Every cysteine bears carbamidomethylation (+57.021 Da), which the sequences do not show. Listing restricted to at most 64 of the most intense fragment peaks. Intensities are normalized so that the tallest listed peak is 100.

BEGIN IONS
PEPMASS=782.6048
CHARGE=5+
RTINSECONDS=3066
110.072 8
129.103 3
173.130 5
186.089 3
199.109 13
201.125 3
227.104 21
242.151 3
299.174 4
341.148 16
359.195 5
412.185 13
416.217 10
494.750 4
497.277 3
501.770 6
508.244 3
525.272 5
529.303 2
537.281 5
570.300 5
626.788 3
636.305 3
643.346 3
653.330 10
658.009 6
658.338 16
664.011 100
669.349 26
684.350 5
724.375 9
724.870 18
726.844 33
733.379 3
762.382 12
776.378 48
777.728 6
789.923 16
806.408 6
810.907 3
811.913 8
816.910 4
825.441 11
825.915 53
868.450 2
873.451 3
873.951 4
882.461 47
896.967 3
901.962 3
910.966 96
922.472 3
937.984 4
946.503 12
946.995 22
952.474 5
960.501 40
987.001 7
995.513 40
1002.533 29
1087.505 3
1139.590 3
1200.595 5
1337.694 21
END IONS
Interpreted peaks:
  110.072 imm H
  129.103 y1-H2O
  173.130 a2
  186.089 internal-NA
  199.109 internal-PT
  201.125 b2
  227.104 internal-PE
  242.151 internal-LQ
  299.174 internal-NAL
  341.148 internal-PEN
  359.195 y3
  412.185 internal-PENA
  416.217 y4
  501.770 y9²⁺
  525.272 internal-PENAL
  529.303 y5
  537.281 b5
  570.300 y10²⁺
  643.346 y6
  653.330 internal-PENALQ
  664.011 y18³⁺
  669.349 y12²⁺
  684.350 b6
  724.375 y13-H2O²⁺
  724.870 y13-NH3²⁺
  726.844 b14²⁺
  733.379 y13²⁺
  776.378 b15²⁺
  777.728 b23³⁺
  789.923 y14²⁺
  806.408 y7
  816.910 b16-H2O²⁺
  825.441 y15²⁺
  825.915 b16²⁺
  873.451 b17-H2O²⁺
  873.951 b17-H2O²⁺ iso1
  882.461 b17²⁺
  901.962 b18-H2O²⁺
  910.966 b18²⁺
  937.984 y17-H2O²⁺
  960.501 b19²⁺
  987.001 y18-NH3²⁺
  995.513 y18²⁺
  1002.533 y9
  1087.505 b11
  1139.590 y10
  1200.595 b12
  1337.694 y12
Plausible peptides:
* SIAQHFGSGAMLHDVVLGVPENALQPTHPVYNIGPDK - very strong
Mods: none | Formula: C175H270N48O52S | Theoretical neutral mass: 3907.9679 Da | Precursor error: +5.0 ppm | From protein: Protein farnesyltransferase subunit beta (FNTB, P49356) | Location: 371-407 | Protein's organism: Homo sapiens | Order taken from the database: S1-I2, A3-H5, G7-M11, H13-D14, P20-N22, P26-T27, P29-V30, P35-K37

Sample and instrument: The sample was obtained from Homo sapiens. Dissociation method: HCD.